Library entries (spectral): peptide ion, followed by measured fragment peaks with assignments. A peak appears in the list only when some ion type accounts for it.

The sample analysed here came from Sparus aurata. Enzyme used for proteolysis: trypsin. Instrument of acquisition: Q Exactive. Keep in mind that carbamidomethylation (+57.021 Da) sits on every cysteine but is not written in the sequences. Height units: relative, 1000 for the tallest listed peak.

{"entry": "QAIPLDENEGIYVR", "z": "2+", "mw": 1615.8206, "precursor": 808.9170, "data": {"172.107": [188, "a2"], "175.119": [138, "y1"], "182.092": [238, "b2-H2O"], "200.102": [598, "b2"], "296.160": [174, "b3-NH3"], "313.185": [398, "b3"], "607.352": [208, "y5"], "652.822": [131, "y11²⁺"], "850.442": [208, "y7"], "979.483": [213, "y8"], "1094.506": [221, "y9"], "1304.641": [1000, "y11"]}}
Certainty: 0.99